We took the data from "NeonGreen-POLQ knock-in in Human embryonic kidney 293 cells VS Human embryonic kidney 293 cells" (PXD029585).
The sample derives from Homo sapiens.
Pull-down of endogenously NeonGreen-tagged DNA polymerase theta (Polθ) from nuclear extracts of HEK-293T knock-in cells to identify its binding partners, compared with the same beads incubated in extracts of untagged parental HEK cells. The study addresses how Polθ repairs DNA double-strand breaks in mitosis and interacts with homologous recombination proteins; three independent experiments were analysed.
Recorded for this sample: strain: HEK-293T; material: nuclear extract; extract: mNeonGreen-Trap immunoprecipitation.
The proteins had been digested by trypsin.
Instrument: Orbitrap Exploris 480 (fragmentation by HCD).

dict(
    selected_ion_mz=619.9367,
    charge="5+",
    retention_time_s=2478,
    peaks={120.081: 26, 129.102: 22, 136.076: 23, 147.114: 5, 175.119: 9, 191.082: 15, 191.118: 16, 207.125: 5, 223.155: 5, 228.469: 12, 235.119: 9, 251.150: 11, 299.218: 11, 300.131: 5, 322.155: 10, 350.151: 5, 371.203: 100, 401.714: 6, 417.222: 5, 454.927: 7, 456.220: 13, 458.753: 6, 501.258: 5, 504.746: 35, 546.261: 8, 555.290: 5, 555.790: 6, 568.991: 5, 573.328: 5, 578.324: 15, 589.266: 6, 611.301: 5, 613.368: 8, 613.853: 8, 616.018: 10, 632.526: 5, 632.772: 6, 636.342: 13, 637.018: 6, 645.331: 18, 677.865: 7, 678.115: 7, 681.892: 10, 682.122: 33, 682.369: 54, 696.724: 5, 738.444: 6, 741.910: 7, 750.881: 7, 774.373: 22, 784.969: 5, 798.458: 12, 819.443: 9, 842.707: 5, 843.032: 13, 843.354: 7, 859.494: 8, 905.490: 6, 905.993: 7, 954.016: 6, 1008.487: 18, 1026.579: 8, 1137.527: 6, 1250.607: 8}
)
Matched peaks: 175.119: y1 +R, 417.222: y3 +QN, 546.261: y4 +E, 645.331: y5 +V, 774.373: y6 +E, 456.220: y7^2 +H, 1008.487: y8 +P, 504.746: y8^2, 1137.527: y9 +E, 1250.607: y10 +I, 750.881: y12^2 +HI, 905.490: y15^2 +PVL, 954.016: y16^2 +P, 636.342: y16^3, 371.203: b3 +VRD, 741.910: b13^2, 798.458: b14^2 +L, 578.324: b15^3 +H, 616.018: b16^3 +I, 696.724: b18^3 +IE, 120.081: b2-NH3^2, 207.125: PH-CO internal, 223.155: LH-CO internal, 235.119: PH internal, 251.150: LH internal, 905.993: y15^2 isotope
Proposed peptide: VRDPREPKPNPPVLHIIEPHEVEQNR
Est. probability: 99%
Modifications: none | Molecular formula: C136H219N43O40 | Error: +1.5 ppm | Cleavages seen: 15 of 25 | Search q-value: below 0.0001 | Protein match: E3 ubiquitin-protein ligase SHPRH (SHPRH, Q149N8) | Organism: Homo sapiens | Order taken from the database: V1-D3, P4-N10, P12-V13, Q24-N25